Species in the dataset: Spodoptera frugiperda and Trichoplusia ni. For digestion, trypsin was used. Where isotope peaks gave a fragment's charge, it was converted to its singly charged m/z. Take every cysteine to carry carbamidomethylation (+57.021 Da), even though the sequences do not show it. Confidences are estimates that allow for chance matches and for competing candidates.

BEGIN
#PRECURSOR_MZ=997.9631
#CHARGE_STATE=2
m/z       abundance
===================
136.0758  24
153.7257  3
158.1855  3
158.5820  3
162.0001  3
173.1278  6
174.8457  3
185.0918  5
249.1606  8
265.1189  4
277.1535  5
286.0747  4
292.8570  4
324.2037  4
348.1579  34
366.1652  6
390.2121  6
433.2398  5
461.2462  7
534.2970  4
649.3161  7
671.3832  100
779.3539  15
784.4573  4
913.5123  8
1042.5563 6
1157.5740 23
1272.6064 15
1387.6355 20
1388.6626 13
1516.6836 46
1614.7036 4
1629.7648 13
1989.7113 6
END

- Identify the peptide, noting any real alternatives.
  TTYIEDDDEEIPLAQSR [very strong]

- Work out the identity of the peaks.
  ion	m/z
y6	671.38
y13	1516.68
b3-18	348.16
immonium Y	136.08
y10	1157.57
y12	1387.64
y11	1272.61
y14	1629.76
y8	913.51
int. YI-28	249.16
y4	461.25
y3	390.21
y9	1042.56
b3	366.17
b2-18	185.09
int. YI	277.15
y7	784.46
int. TY	265.12

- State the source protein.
  Uncharacterized protein LOC113493124 (LOC113493124, A0A7E5VEQ8, Trichoplusia ni), residues 653 to 669.

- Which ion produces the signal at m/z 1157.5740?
  You are looking at y10 at m/z 1157.5740, which corresponds to the last 10 residues (DEEIPLAQSR), charge 1+.

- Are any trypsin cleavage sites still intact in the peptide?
  No missed sites.

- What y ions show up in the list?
  y3, y4, y6, y7, y8, y9, y10, y11, y12, y13 and y14.